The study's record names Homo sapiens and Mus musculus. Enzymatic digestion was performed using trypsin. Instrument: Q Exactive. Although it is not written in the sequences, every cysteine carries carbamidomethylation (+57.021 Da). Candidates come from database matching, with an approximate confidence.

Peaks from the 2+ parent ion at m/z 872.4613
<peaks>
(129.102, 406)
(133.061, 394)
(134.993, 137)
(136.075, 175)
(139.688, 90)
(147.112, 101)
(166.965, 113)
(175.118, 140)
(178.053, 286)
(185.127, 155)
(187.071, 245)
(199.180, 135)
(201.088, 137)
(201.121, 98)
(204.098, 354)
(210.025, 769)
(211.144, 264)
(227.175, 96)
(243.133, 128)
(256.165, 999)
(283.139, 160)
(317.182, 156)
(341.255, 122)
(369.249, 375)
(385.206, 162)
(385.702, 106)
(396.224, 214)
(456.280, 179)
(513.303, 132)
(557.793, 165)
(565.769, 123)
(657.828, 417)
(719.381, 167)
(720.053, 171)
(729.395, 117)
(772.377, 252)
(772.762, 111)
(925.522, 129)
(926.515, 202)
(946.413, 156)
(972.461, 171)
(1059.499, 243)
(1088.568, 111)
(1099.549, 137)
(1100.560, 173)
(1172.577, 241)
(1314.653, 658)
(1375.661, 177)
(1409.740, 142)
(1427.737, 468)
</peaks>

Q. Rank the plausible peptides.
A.
  AAIISAEGDSKAAELIAN, 0.99

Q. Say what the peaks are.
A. y1 (133.061); y2 (204.098); y3 (317.182); y11 (1088.568); y14 (1375.661); b3 (256.165); b4 (369.249); b5 (456.280); b12++ (557.793); b14 (1314.653); b14++ (657.828); b15 (1427.737); y2-NH3 (187.071); b15-H2O (1409.740); a4 (341.255); int. AI (185.127); int. II-CO (199.180); int. AE (201.088); int. II (227.175); int. EL (243.133); int. AAEL (385.206)

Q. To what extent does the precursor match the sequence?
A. Against the calculated m/z of 872.4598, the error is +1.7 ppm.

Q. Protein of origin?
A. Prohibitin 1 (PHB1, P35232, Homo sapiens), residues 209 to 226 (not unique: other genes encoding it, 1).

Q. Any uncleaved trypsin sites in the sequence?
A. 1 missed: after K11.